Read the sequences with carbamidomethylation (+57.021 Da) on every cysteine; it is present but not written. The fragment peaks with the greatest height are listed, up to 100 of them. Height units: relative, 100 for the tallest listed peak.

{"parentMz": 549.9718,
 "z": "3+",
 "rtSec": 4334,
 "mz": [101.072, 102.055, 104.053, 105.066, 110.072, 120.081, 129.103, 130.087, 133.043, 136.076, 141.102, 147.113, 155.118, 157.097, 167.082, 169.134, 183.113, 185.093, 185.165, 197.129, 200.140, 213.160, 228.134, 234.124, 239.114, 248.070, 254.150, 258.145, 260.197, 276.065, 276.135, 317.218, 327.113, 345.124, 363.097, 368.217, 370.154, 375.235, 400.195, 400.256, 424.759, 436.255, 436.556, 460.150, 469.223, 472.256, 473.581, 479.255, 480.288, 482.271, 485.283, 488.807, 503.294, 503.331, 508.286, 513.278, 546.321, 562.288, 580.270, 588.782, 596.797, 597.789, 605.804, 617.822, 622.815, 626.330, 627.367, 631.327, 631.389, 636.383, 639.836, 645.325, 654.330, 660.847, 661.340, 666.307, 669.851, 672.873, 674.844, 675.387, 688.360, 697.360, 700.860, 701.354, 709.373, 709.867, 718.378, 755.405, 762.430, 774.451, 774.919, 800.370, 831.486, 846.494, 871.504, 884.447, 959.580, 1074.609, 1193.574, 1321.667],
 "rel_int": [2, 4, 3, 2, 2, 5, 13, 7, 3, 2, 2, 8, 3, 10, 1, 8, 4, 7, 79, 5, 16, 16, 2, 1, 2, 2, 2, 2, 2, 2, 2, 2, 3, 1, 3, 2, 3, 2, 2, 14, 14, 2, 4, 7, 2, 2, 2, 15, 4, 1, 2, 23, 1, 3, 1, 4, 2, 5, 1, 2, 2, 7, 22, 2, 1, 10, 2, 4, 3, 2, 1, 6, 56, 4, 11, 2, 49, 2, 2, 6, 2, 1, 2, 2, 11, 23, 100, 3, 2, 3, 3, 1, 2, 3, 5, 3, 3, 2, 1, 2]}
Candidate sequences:
1. VLPSCDLARRYGLK	99%
Modifications: only the fixed ones
Calculated monoisotopic mass: 1646.8926 Da
Cleavages seen: 10 of 13
Taxon: Mus musculus
Observed mass: 1646.894 Da
Order taken from the database: L7-R9, R10-Y11
Fragment matches:
129.103  y1-H2O
130.087  y1-NH3
133.043  imm. C(cam)
136.076  imm. Y
147.113  y1
157.097  internal PS-CO
167.082  internal PS-H2O
185.093  internal PS
185.165  a2
213.160  b2
248.070  internal SC
260.197  y2
276.065  internal CD
317.218  y3
327.113  internal PSC-H2O
345.124  internal PSC
363.097  internal SCD
460.150  internal PSCD
479.255  y12+++
488.807  y8++
546.321  y9++
617.822  y10-NH3++
626.330  y10++
636.383  y5
660.847  y11-H2O++
661.340  y11-NH3++
669.851  y11++
709.373  y12-H2O++
709.867  y12-NH3++
718.378  y12++
774.919  y13++
846.494  y7-NH3
959.580  y8-NH3
1074.609  y9-NH3
1321.667  y11-NH3

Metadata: Sampled organism(s): Mus musculus. Proteolytic enzyme: trypsin. Peptide fragmentation: HCD.